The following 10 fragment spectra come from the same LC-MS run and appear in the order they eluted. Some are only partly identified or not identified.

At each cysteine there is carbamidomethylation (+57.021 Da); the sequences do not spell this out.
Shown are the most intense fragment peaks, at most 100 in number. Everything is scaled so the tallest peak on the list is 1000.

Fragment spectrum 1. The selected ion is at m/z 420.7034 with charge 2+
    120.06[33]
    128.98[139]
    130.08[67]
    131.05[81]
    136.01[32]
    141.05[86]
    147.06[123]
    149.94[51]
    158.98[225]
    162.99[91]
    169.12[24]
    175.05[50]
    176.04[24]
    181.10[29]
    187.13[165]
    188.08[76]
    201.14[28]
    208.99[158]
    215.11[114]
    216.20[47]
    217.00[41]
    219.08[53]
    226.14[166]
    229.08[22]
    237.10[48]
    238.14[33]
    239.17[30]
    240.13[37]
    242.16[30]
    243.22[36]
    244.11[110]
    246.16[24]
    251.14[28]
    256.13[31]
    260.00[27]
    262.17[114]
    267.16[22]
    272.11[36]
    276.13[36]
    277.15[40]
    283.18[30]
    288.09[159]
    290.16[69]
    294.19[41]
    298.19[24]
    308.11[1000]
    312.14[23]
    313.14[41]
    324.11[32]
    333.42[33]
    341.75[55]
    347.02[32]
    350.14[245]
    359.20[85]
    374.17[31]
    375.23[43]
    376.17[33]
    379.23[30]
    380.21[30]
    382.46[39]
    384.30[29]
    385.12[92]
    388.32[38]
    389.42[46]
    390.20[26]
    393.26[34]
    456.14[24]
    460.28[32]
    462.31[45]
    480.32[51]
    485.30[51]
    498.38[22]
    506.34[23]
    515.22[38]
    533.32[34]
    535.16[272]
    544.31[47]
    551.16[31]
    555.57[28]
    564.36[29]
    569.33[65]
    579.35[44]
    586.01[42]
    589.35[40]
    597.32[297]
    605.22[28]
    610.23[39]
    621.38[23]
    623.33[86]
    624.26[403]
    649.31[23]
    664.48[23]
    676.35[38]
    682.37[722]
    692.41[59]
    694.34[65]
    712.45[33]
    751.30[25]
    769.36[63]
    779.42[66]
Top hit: ASFECVK
Probability correct: 75%
Alternatives: nothing close
Fragment assignments:
- y5, 682.37
- y4, 535.16
- b2, 158.98
- b3-H2O, 288.09
- y1-H2O, 128.98
- y1, 147.06
- y6^2+, 385.12
- b2-H2O, 141.05
- a2, 131.05
- b6, 694.34
- y6, 769.36
- immonium F, 120.06
- y6-H2O, 751.30
- y2, 246.16

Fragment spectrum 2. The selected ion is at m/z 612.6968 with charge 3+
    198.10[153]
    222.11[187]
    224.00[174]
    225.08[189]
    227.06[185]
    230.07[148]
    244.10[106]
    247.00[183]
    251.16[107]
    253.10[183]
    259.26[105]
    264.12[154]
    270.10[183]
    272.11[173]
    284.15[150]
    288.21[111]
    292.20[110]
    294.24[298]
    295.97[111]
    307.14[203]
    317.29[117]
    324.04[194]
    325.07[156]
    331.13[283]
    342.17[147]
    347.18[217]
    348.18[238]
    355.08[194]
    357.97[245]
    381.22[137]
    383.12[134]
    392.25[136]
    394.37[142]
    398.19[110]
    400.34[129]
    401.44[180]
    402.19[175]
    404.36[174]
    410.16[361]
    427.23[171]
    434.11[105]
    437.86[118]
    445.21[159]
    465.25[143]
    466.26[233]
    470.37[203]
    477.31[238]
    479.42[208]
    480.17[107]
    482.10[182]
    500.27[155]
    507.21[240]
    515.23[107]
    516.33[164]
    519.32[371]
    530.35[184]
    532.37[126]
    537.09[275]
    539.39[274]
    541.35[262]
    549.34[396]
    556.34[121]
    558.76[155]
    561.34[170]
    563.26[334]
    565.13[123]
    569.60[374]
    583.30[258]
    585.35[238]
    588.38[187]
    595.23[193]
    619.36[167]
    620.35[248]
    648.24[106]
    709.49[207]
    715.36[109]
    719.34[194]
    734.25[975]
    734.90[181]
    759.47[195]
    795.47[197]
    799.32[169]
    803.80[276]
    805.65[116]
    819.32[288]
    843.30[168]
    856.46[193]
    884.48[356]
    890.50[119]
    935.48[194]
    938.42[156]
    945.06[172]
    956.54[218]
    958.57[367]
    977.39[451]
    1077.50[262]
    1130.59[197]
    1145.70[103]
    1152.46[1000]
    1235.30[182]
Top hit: no confident match

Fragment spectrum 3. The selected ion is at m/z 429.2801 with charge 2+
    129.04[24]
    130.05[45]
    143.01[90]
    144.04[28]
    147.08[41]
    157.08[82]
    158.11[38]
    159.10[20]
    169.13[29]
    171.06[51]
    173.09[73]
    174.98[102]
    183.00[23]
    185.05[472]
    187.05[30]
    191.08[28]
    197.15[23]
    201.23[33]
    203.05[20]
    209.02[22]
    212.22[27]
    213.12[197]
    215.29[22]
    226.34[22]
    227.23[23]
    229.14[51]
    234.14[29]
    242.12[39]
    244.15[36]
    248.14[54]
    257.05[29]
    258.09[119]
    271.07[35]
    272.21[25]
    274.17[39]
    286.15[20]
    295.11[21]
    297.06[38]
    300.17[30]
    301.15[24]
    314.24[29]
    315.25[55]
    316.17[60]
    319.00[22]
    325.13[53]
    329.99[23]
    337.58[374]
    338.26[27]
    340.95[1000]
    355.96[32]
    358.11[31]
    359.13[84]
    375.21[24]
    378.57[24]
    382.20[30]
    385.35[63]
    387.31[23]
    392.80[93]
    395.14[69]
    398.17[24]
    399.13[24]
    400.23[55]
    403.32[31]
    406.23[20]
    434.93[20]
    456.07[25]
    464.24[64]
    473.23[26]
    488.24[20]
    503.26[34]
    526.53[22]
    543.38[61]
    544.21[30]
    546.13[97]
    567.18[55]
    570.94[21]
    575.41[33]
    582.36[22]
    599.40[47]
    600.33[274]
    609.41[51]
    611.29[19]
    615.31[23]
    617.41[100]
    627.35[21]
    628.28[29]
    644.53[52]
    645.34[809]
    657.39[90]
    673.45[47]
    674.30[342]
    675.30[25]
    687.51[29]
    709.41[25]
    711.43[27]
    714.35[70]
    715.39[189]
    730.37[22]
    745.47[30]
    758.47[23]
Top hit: none found

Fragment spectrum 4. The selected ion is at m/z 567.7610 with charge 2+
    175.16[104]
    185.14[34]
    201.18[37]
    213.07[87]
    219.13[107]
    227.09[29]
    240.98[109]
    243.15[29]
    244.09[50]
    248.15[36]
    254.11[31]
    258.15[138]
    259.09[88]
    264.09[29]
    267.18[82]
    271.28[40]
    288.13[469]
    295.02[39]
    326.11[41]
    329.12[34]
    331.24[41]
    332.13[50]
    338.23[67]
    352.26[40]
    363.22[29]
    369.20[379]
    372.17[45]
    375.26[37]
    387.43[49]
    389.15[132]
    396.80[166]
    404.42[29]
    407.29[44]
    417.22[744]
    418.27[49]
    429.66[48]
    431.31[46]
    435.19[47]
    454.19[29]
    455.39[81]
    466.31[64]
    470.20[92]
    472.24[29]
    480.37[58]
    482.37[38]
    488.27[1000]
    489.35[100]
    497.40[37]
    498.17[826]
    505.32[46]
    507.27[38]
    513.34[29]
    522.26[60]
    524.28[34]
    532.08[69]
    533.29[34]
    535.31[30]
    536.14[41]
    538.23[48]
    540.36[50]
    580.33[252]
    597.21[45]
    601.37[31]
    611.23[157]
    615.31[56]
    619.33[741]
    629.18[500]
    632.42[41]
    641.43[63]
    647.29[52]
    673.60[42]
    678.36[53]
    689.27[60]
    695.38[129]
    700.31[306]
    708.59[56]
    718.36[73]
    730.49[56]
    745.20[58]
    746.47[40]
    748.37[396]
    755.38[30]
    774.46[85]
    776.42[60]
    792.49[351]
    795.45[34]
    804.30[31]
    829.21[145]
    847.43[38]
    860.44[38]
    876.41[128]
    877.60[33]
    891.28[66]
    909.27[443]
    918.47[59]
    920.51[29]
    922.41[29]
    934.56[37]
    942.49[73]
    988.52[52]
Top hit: EEQEMAELR
Probability correct: 99%
Alternatives: nothing close
Mods: none | Chemical formula: C45H75N13O19S | Calculated mass: 1133.5023 Da | Mass error: +4.5 ppm
Fragment assignments:
- y4, 488.27
- b4-H2O, 498.17
- y3, 417.22
- y5, 619.33
- b5-H2O, 629.18
- y2, 288.13
- y6, 748.37
- b3-H2O, 369.20
- b6-H2O, 700.31
- b7-H2O, 829.21
- y7, 876.41
- b2-H2O, 240.98
- y1, 175.16
- y4 iso1, 489.35
- y4-H2O, 470.20
- b2, 259.09
- b6, 718.36
- b5, 647.29
- y3 iso1, 418.27
- y7 iso1, 877.60
- y5-H2O, 601.37

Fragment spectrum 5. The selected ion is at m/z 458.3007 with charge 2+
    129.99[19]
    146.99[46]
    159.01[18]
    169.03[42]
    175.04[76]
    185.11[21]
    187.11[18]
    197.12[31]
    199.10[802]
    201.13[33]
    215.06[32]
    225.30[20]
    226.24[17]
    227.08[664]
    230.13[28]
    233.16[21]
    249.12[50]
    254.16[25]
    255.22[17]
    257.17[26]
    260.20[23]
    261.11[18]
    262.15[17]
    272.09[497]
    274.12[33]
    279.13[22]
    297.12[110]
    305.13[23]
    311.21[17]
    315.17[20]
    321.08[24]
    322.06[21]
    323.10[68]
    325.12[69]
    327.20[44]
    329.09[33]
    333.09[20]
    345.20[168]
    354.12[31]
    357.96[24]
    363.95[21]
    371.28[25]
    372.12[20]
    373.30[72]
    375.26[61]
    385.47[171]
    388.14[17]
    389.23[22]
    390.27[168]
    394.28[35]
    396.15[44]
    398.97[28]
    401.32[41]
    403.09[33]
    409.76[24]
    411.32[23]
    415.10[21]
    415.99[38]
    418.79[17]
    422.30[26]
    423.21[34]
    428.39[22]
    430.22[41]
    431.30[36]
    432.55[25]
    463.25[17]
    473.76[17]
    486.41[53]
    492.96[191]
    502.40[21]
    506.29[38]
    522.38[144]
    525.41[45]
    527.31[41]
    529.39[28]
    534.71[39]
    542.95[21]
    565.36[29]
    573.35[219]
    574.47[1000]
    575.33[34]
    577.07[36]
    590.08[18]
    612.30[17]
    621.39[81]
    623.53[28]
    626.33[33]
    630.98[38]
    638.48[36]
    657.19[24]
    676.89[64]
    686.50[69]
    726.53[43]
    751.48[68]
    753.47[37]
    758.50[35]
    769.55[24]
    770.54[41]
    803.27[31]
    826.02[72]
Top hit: AGTLSLLLK
Probability correct: 90%
Alternatives: nothing close
Mods: none | Chemical formula: C42H78N10O12 | Calculated mass: 914.5801 Da | Mass error: +7.4 ppm
Fragment assignments:
- y5, 573.35
- y7-H2O^2+, 385.47
- y3, 373.30
- y6, 686.50
- b8-H2O, 751.48
- y4, 486.41
- b6-H2O, 525.41
- b5, 430.22
- y7-NH3, 770.54
- b7-H2O, 638.48
- b3, 230.13
- y2, 260.20

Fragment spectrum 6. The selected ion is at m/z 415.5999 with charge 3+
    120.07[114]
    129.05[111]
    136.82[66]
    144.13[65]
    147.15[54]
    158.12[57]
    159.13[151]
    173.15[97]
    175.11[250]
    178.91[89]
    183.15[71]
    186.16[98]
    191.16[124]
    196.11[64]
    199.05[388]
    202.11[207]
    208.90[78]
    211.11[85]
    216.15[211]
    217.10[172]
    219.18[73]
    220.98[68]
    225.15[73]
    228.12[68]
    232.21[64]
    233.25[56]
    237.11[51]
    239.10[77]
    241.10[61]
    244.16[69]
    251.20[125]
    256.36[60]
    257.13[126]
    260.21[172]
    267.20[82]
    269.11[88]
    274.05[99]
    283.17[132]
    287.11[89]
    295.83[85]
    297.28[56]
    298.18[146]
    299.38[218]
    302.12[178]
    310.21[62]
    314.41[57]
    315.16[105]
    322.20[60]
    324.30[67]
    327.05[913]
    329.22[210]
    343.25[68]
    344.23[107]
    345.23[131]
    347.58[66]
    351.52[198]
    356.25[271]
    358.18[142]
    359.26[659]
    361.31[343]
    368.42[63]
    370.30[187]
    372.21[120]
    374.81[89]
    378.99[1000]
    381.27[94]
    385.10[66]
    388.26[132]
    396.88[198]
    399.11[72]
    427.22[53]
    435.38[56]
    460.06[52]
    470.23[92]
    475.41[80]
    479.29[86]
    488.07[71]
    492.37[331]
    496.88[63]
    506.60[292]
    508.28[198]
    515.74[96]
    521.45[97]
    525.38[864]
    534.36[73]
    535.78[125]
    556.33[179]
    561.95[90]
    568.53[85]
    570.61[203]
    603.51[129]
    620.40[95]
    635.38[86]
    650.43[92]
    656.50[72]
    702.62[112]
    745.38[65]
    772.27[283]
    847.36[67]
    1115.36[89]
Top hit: not identified

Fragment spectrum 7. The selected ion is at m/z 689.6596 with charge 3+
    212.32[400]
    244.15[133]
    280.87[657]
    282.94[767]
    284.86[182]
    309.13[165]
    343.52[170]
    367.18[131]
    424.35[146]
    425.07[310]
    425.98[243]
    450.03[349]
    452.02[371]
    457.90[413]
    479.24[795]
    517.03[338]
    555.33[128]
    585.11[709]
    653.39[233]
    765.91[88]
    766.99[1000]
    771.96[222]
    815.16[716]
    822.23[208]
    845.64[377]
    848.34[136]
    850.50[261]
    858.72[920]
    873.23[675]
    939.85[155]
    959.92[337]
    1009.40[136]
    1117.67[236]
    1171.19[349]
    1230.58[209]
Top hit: unassigned

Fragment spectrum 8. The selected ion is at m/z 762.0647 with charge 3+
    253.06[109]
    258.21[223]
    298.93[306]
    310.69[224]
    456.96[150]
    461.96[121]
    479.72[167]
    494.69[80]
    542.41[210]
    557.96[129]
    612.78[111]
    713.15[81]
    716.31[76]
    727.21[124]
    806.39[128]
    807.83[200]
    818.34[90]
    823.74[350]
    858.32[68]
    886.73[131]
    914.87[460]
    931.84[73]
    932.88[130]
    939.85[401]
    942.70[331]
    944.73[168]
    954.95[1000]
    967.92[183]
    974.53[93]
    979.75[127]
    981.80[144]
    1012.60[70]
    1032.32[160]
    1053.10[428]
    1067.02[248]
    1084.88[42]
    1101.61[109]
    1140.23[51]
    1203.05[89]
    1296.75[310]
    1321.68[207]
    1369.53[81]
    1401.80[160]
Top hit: none found

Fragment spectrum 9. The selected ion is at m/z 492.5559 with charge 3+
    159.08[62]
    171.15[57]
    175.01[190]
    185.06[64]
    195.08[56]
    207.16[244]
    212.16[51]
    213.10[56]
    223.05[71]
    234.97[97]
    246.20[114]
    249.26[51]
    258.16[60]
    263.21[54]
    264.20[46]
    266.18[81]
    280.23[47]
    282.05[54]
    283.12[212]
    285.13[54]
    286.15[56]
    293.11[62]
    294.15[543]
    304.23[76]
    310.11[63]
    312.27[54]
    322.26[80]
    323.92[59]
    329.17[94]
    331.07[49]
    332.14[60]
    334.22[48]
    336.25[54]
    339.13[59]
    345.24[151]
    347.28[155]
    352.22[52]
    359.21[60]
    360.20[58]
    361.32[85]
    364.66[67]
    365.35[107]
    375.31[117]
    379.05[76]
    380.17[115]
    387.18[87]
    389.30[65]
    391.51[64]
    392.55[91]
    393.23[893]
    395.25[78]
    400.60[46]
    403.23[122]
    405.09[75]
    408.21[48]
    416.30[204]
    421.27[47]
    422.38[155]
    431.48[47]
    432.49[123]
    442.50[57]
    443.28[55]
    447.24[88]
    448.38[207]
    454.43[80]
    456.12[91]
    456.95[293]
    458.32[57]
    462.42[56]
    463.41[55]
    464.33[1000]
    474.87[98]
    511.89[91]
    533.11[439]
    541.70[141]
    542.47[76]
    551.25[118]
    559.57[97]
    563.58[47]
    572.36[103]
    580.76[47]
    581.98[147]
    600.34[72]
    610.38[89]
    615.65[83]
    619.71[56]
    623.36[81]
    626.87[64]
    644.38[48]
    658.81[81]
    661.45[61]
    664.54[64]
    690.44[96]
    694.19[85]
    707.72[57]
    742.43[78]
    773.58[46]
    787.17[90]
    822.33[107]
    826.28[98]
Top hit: no reliable match

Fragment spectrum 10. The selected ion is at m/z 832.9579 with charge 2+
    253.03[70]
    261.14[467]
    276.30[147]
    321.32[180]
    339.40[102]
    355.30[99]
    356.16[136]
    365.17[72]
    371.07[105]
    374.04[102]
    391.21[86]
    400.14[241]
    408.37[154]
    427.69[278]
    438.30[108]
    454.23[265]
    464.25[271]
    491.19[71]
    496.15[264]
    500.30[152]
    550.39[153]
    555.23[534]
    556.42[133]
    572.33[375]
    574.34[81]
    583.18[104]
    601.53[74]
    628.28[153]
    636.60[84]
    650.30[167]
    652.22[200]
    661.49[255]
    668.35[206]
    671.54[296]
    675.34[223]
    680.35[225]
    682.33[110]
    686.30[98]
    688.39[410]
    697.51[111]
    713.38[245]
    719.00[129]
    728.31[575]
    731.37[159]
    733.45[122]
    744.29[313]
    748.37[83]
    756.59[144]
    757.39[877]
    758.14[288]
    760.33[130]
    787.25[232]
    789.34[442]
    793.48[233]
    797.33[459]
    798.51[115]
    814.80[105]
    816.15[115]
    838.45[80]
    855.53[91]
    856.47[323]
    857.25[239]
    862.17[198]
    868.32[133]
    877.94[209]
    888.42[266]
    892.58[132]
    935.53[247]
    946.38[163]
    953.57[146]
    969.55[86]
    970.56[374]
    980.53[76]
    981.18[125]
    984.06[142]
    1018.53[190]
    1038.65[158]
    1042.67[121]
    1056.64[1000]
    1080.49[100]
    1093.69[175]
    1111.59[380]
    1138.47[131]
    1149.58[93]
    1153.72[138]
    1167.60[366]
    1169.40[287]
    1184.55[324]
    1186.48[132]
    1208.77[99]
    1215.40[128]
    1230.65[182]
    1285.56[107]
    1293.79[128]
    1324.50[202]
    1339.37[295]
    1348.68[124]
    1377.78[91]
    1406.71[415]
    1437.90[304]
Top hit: no reliable match

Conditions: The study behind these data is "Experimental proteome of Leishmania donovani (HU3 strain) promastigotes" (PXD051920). Species of origin: Leishmania donovani. Mid-log promastigotes lysed in SDS/urea buffer; S-Trap trypsin digestion or short-run SDS-PAGE in-gel digestion with trypsin or chymotrypsin; C18 desalting; nanoLC (180 min gradient, C18) on LTQ-Orbitrap Velos Pro, top-20 DDA with dynamic exclusion. Sample conditions: strain: HU3; material: promastigote cells; time: mid-logarithmic growth phase; medium: RPMI with 10% fetal bovine serum and hemin. The peptides result from digestion with trypsin. Data acquired on LTQ Orbitrap Velos. Fragments were measured at unit resolution, so match them within 0.5 m/z.